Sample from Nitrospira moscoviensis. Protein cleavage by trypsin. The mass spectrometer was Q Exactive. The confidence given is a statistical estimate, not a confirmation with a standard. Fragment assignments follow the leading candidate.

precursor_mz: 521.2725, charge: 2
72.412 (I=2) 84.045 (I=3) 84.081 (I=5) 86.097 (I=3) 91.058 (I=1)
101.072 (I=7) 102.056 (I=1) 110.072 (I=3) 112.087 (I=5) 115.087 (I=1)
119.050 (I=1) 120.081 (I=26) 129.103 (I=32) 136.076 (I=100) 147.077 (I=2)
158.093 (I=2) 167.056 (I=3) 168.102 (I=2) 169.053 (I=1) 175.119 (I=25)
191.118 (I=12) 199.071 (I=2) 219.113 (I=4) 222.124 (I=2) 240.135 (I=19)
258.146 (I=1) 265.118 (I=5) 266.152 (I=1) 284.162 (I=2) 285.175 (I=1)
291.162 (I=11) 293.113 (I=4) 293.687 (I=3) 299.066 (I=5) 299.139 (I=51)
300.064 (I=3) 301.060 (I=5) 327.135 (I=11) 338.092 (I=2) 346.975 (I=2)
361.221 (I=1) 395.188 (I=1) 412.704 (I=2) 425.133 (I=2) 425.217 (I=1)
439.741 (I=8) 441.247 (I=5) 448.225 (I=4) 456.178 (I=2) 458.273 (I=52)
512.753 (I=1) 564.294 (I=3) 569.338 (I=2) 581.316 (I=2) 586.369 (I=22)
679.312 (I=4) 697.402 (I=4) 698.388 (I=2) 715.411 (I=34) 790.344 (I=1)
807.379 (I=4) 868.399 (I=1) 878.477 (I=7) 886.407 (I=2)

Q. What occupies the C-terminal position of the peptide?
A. Arginine, symbol R.

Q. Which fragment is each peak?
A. 175.119 (y1 +R); 361.221 (y3 +SV); 458.273 (y4 +P); 586.369 (y5 +K); 293.687 (y5++); 715.411 (y6 +E); 878.477 (y7 +Y); 439.741 (y7++); 327.135 (b2 +YY); 456.178 (b3 +E); 158.093 (y1-NH3); 441.247 (y4-NH3); 569.338 (y5-NH3); 285.175 (y5-NH3++); 697.402 (y6-H2O); 698.388 (y6-NH3); 299.139 (a2); 240.135 (int EK-H2O); 258.146 (int EK); 265.118 (int YE-CO); 266.152 (int PSV-H2O); 284.162 (int PSV); 293.113 (int YE); 84.045 (imm. E-H2O); 84.081 (imm. K-NH3); 102.056 (imm. E); 112.087 (imm. R-NH3); 136.076 (imm. Y)

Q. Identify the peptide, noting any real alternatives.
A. YYEKPSVR (99%)

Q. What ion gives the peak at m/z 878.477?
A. The signal at m/z 878.477 is annotated y7: the last 7 residues (YEKPSVR), charge 1+.

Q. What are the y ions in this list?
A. y1, y3, y4, y5, y6 and y7.

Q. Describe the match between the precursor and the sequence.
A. A theoretical m/z of 521.2718 puts the error at +1.3 ppm.

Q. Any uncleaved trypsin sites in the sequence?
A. Zero.